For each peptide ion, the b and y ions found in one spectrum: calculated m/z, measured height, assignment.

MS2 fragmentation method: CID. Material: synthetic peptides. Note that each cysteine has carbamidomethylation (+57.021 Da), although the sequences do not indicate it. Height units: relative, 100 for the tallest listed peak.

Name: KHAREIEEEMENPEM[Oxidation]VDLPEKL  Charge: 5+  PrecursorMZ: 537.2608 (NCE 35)
    pk 169.1028 1 (b3++)
    pk 195.1234 1 (y3++)
    pk 208.1188 1 (b5+++)
    pk 243.6497 28 (y4++)
    pk 245.8135 1 (b6+++)
    pk 247.1533 1 (b4++)
    pk 260.1969 3 (y2)
    pk 266.1612 1 (b2)
    pk 288.8277 1 (b7+++)
    pk 300.1918 5 (y5++)
    pk 331.8419 1 (b8+++)
    pk 337.1983 1 (b3)
    pk 357.7053 2 (y6++)
    pk 368.2166 1 (b6++)
    pk 374.8561 4 (b9+++)
    pk 389.2395 5 (y3)
    pk 407.2395 2 (y7++)
    pk 418.5363 4 (b10+++)
    pk 432.7379 1 (b7++)
    pk 461.5505 53 (b11+++)
    pk 480.7572 4 (y8++)
    pk 486.2922 100 (y4)
    pk 493.2994 9 (b4)
    pk 497.2592 4 (b8++)
    pk 545.2784 1 (y9++)
    pk 561.7805 22 (b9++)
    pk 574.9299 5 (b14+++)
    pk 593.8048 27 (y10++)
    pk 599.3763 16 (y5)
    pk 622.3420 1 (b5)
    pk 627.3008 23 (b10++)
    pk 650.8263 28 (y11++)
    pk 656.9645 11 (b16+++)
    pk 691.8221 43 (b11++)
    pk 695.3068 61 (b17+++)
    pk 714.4033 5 (y6)
    pk 715.3476 7 (y12++)
    pk 735.4260 1 (b6)
    pk 748.8436 44 (b12++)
    pk 765.3524 1 (b19+++)
    pk 780.8679 1 (y13++)
    pk 797.3699 2 (b13++)
    pk 806.3785 1 (y20+++)
    pk 813.4716 1 (y7)
    pk 851.0649 1 (b21+++)
    pk 852.0648 1 (y21+++)
    pk 861.8912 4 (b14++)
    pk 864.4686 1 (b7)
    pk 935.4089 5 (b15++)
    pk 960.5070 1 (y8)
    pk 974.4317 1 (y16++)
    pk 993.5112 1 (b8)
    pk 1030.9738 1 (y17++)
    pk 1042.4567 6 (b17++)
    pk 1089.5497 1 (y9)
    pk 1186.6024 1 (y10)
    pk 1253.5942 1 (b10)
    pk 1300.6454 1 (y11)
    pk 1382.6368 1 (b11)
    pk 1560.7284 1 (y13)

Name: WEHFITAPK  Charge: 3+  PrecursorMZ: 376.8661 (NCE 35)
    pk 122.5864 1 (y2++)
    pk 147.1128 6 (y1)
    pk 158.1050 1 (y3++)
    pk 208.6288 7 (y4++)
    pk 227.0977 3 (b3++)
    pk 244.1656 22 (y2)
    pk 265.1708 6 (y5++)
    pk 300.6319 4 (b4++)
    pk 315.2027 17 (y3)
    pk 316.1292 4 (b2)
    pk 338.7050 31 (y6++)
    pk 357.1739 14 (b5++)
    pk 407.2345 9 (y7++)
    pk 416.2504 98 (y4)
    pk 443.2163 3 (b7++)
    pk 453.1881 9 (b3)
    pk 471.7558 100 (y8++)
    pk 529.3344 19 (y5)
    pk 600.2565 5 (b4)
    pk 676.4028 9 (y6)
    pk 713.3406 2 (b5)
    pk 813.4617 1 (y7)
    pk 814.3882 1 (b6)
    pk 885.4254 1 (b7)

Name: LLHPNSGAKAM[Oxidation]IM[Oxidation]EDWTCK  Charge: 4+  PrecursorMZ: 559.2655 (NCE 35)
    pk 227.1754 4 (b2)
    pk 231.1472 2 (b4++)
    pk 288.1686 2 (b5++)
    pk 297.6389 6 (y4++)
    pk 307.1435 8 (y2)
    pk 330.5224 3 (b10+++)
    pk 331.6847 3 (b6++)
    pk 355.1523 7 (y5++)
    pk 360.1954 4 (b7++)
    pk 364.2343 15 (b3)
    pk 379.5342 6 (b11+++)
    pk 408.1911 32 (y3)
    pk 417.2289 13 (b12+++)
    pk 419.6736 3 (y6++)
    pk 461.2871 7 (b4)
    pk 466.2407 78 (b13+++)
    pk 482.2138 9 (y11+++)
    pk 493.1913 16 (y7++)
    pk 495.2800 11 (b10++)
    pk 505.8929 22 (y12+++)
    pk 509.2549 25 (b14+++)
    pk 547.5972 57 (b15+++)
    pk 553.9107 13 (y14+++)
    pk 568.7977 26 (b11++)
    pk 575.3300 2 (b5)
    pk 591.9250 3 (y15+++)
    pk 594.2704 45 (y4)
    pk 623.2510 3 (y9++)
    pk 624.2759 30 (y16+++)
    pk 625.3397 100 (b12++)
    pk 662.3621 7 (b6)
    pk 669.9622 19 (y17+++)
    pk 696.6498 16 (b18+++)
    pk 698.8574 32 (b13++)
    pk 707.6569 14 (y18+++)
    pk 709.2974 30 (y5)
    pk 719.3835 6 (b7)
    pk 722.8171 29 (y11++)
    pk 763.3787 13 (b14++)
    pk 790.4206 7 (b8)
    pk 820.8922 19 (b15++)
    pk 838.3400 48 (y6)
    pk 887.3839 2 (y15++)
    pk 918.5156 1 (b9)
    pk 935.9102 3 (y16++)
    pk 964.4557 3 (b17++)
    pk 985.3754 4 (y7)
    pk 989.5527 2 (b10)
    pk 1060.9817 1 (y18++)
    pk 1249.6721 1 (b12)